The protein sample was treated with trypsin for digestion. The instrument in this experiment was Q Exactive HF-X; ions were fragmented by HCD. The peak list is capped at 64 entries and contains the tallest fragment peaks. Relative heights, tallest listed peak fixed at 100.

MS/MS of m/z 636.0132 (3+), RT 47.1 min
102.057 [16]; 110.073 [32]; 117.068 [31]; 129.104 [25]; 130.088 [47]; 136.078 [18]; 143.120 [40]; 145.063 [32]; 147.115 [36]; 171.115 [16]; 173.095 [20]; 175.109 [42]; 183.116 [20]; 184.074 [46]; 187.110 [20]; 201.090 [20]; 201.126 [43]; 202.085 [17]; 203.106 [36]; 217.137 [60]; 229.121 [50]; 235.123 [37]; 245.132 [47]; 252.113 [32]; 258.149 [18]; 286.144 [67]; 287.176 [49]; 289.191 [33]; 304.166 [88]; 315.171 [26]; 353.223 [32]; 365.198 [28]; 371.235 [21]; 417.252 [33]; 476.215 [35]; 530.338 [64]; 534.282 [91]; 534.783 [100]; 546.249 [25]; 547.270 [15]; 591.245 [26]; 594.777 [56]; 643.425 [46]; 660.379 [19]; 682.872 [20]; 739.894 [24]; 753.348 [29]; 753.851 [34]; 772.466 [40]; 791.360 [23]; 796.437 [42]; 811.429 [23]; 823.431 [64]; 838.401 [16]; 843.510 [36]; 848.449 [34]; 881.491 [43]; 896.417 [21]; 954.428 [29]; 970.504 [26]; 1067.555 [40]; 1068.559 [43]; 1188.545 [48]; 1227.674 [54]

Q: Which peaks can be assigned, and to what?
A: 530.338 = y5, 1227.674 = y12, 287.176 = a4, 130.088 = y1-NH3, 184.074 = b3-H2O, 643.425 = y6, 881.491 = y17^2, 201.126 = y2-NH3, 796.437 = y15^2, 772.466 = y7, 147.115 = y1, 843.510 = y8, 289.191 = y3, 417.252 = y4, 110.073 = immonium H, 145.063 = b2, 117.068 = a2, 365.198 = int. INH, 315.171 = b4, 129.104 = y1-H2O, 739.894 = y14^2, 371.235 = int. SGLI, 682.872 = y13^2, 258.149 = int. SGL, 202.085 = b3, 102.057 = immonium E

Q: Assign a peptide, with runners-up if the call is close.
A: GSGLINHPDTAAEIIQAAK (confidence 0.99)

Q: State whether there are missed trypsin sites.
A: Missed cleavages: none.